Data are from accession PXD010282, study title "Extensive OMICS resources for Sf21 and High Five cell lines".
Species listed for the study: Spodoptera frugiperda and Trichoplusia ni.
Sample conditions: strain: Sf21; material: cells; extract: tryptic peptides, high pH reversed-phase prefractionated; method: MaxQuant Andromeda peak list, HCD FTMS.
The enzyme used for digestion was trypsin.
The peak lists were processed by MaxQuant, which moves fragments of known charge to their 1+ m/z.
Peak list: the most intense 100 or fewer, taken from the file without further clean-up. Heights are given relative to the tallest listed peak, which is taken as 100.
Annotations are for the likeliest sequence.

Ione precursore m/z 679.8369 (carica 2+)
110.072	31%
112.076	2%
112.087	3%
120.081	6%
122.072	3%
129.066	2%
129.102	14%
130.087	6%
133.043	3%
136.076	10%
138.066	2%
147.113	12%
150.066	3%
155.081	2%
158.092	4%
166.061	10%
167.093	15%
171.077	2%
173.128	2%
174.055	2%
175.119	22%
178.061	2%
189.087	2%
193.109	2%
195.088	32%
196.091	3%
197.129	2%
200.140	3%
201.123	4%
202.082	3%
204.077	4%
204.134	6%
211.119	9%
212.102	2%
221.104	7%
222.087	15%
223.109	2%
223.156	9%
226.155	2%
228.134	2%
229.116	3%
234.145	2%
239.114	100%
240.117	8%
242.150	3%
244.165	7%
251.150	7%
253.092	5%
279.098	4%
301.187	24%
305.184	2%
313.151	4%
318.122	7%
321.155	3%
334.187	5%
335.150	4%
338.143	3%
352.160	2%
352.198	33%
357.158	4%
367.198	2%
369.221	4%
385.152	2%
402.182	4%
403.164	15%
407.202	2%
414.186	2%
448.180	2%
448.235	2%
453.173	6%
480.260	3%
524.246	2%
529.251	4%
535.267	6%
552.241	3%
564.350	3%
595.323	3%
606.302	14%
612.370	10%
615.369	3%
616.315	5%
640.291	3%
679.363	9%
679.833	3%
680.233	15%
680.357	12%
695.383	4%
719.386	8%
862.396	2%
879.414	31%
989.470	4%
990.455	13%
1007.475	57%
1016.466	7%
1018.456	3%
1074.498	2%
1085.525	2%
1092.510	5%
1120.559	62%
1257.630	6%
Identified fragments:
m/z 175.119: y1
m/z 335.150: y2
m/z 448.235: y3
m/z 535.267: y4
m/z 606.302: y5
m/z 719.386: y6
m/z 879.414: y7
m/z 1007.475: y8
m/z 1120.559: y9
m/z 1257.630: y10
m/z 239.114: b2
m/z 352.198: b3
m/z 480.260: b4
m/z 640.291: b5
m/z 158.092: y1-NH3
m/z 318.122: y2-NH3
m/z 862.396: y7-NH3
m/z 989.470: y8-H2O
m/z 990.455: y8-NH3
m/z 221.104: b2-H2O
m/z 334.187: b3-H2O
m/z 211.119: a2
m/z 679.833: prec++
m/z 173.128: int(SI-CO)
m/z 201.123: int(SI)
m/z 223.156: int(HI-CO)
m/z 242.150: int(IQ)
m/z 251.150: int(HI)
m/z 402.182: int(IQC(cam))
m/z 110.072: imm(H)
m/z 112.087: imm(R-NH3)
m/z 133.043: imm(C(cam))
m/z 240.117: b2 13C
Top hit: THIQC(cam)IASIC(cam)R
Conf.: 99%
Not ruled out: none
Modified residues: carbamidomethylation on C5 and carbamidomethylation on C10
Elemental formula: C55H95N19O17S2
Neutral mass: 1357.659 Da